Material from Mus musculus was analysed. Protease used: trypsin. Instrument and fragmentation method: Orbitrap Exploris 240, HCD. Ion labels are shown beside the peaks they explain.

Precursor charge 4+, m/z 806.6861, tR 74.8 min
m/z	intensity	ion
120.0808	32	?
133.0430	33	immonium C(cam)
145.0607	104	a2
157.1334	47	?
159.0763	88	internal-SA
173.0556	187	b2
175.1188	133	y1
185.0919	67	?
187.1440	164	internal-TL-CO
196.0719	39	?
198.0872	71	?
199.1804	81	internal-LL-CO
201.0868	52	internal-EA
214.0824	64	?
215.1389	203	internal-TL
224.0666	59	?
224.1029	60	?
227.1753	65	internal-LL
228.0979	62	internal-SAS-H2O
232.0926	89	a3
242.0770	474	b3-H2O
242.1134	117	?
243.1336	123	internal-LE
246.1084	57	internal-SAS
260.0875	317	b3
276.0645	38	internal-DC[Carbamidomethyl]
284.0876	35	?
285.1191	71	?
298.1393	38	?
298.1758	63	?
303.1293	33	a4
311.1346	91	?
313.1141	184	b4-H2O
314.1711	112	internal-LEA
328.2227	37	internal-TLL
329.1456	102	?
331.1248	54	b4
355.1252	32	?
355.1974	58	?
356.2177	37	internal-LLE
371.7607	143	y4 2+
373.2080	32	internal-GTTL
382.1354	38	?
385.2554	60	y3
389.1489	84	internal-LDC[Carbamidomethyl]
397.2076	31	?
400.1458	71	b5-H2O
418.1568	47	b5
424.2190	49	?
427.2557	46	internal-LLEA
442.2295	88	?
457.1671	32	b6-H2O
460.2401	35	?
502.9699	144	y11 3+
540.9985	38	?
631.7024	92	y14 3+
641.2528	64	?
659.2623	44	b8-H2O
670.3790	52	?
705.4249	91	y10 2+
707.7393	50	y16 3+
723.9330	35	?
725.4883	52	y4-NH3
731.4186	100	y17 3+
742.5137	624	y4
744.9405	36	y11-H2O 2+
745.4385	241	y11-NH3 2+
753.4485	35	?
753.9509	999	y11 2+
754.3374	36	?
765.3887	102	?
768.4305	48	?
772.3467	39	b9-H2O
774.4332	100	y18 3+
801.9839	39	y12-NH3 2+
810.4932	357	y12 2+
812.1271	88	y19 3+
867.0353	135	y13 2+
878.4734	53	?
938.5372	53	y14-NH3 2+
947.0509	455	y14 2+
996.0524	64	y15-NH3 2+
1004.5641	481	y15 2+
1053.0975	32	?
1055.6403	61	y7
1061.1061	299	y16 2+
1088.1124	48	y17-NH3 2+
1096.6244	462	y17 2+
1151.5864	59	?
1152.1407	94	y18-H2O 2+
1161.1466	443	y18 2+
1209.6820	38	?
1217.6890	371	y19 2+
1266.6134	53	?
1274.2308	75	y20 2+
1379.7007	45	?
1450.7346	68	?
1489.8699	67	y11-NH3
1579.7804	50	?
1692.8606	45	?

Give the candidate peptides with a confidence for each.
* DGSASGTTLLEALDC[Carbamidomethyl]ILPPTRPTDK[TMT6plex]PLR, probability 0.99